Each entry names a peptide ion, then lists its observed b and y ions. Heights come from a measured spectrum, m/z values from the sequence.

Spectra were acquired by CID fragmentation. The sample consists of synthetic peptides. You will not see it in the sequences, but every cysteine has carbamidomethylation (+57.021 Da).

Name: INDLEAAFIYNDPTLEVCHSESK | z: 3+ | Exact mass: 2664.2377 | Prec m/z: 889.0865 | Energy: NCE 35
|M/Z|Height|assignment|
|---:|---:|---:|
|343.1612|9|b3|
|374.1581|1|y6(2+)|
|450.2195|1|y4|
|456.2453|3|b4|
|544.7557|1|y9(2+)|
|585.2878|6|b5|
|587.2784|2|y5|
|643.8059|10|y11(2+)|
|656.3250|7|b6|
|701.3194|5|y12(2+)|
|727.3621|10|b7|
|747.3090|4|y6|
|758.3408|20|y13(2+)|
|839.8725|65|y14(2+)|
|846.3774|7|y7|
|874.4305|14|b8|
|896.4146|2|y15(2+)|
|969.9487|100|y16(2+)|
|975.4200|4|y8|
|987.5146|13|b9|
|1005.4673|54|y17(2+)|
|1040.9858|81|y18(2+)|
|1088.5040|2|y9|
|1105.5072|65|y19(2+)|
|1108.5200|2|b19(2+)|
|1150.5779|5|b10|
|1152.0361|4|b20(2+)|
|1162.0492|28|y20(2+)|
|1189.5518|1|y10|
|1219.5626|47|y21(2+)|
|1264.6208|2|b11|
|1276.5841|9|y22(2+)|
|1286.6045|9|y11|
|1379.6478|1|b12|
|1401.6315|2|y12|

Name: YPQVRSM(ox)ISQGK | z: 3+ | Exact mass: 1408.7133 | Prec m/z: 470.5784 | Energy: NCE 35
|M/Z|Height|assignment|
|---:|---:|---:|
|261.1234|10|b2|
|383.6918|13|y7(2+)|
|389.1819|7|b3|
|419.2249|7|y4|
|439.7131|7|b7(2+)|
|461.7424|43|y8(2+)|
|511.2766|37|y9(2+)|
|532.3090|3|y5|
|539.7711|10|b9(2+)|
|575.3058|100|y10(2+)|
|603.8004|57|b10(2+)|
|623.8323|90|y11(2+)|
|632.3112|7|b11(2+)|

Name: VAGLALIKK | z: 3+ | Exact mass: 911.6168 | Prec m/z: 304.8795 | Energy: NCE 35
|M/Z|Height|assignment|
|---:|---:|---:|
|147.1128|2|y1|
|171.1128|16|b2|
|286.7101|3|y5(2+)|
|343.2522|2|y6(2+)|
|371.7629|100|y7(2+)|
|388.2918|3|y3|
|407.2815|92|y8(2+)|
|412.2554|2|b5|
|501.3759|1|y4|
|572.4130|2|y5|

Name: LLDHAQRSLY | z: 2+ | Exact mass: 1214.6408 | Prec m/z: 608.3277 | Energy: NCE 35
|M/Z|Height|assignment|
|---:|---:|---:|
|182.0812|2|y1|
|227.1754|2|b2|
|295.1652|3|y2|
|333.6821|2|y5(2+)|
|342.2024|2|b3|
|417.7327|7|b7(2+)|
|437.7301|28|y7(2+)|
|461.2487|38|b8(2+)|
|479.2613|9|b4|
|495.2436|56|y8(2+)|
|517.7907|100|b9(2+)|
|538.2984|11|y4|
|550.2984|13|b5|
|551.7856|15|y9(2+)|
|666.3569|19|y5|
|678.3569|6|b6|
|737.3940|29|y6|
|834.4581|5|b7|
|874.4530|11|y7|
|921.4901|4|b8|
|989.4799|15|y8|
|1034.5741|5|b9|